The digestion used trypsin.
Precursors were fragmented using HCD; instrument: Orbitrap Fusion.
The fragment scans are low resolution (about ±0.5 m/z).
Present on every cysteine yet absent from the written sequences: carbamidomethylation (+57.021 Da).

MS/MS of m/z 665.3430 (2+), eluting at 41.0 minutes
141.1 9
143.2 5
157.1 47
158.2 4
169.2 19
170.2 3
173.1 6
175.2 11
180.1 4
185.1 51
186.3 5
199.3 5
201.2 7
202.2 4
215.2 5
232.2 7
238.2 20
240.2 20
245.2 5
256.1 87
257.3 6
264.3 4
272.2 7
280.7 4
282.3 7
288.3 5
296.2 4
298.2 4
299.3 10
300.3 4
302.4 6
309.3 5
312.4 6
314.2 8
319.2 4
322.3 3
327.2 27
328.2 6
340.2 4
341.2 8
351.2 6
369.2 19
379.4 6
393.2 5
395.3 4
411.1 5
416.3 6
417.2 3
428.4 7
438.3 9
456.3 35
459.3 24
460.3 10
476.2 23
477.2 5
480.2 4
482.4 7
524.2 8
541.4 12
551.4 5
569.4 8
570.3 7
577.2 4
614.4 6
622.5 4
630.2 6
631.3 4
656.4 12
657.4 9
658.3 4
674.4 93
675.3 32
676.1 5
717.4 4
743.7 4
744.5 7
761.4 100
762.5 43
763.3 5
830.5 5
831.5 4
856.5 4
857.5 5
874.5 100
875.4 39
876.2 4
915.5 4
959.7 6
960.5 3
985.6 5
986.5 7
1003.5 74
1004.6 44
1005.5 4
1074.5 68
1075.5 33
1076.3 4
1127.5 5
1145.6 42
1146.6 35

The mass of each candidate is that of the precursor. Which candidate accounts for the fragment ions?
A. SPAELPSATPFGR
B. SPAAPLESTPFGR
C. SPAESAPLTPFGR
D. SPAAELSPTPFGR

The answer is D. Matching the b and y ions to the spectrum gives 10 for A, 11 for B, 9 for C and 17 for D.

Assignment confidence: 99%
Peaks accounted for: {"a2+": 157.1, "y1+": 175.2, "b2+": 185.1, "y2-NH3+": 215.2, "y2+": 232.2, "b3-H2O+": 238.2, "b3+": 256.1, "a4+": 299.3, "b4-H2O+": 309.3, "b4+": 327.2, "b5+": 456.3, "y4-NH3+": 459.3, "y4-NH3+ 13C": 460.3, "y4+": 476.2, "y4+ 13C": 477.2, "a6+": 541.4, "b6-H2O+": 551.4, "b6+": 569.4, "y5+": 577.2, "y6+": 674.4, "y6+ 13C": 675.3, "y7-NH3+": 744.5, "y7+": 761.4, "y7+ 13C": 762.5, "y8-H2O+": 856.5, "y8-NH3+": 857.5, "y8+": 874.5, "y8+ 13C": 875.4, "y9-H2O+": 985.6, "y9-NH3+": 986.5, "y9+": 1003.5, "y9+ 13C": 1004.6, "y10+": 1074.5, "y10+ 13C": 1075.5, "y11+": 1145.6, "y11+ 13C": 1146.6}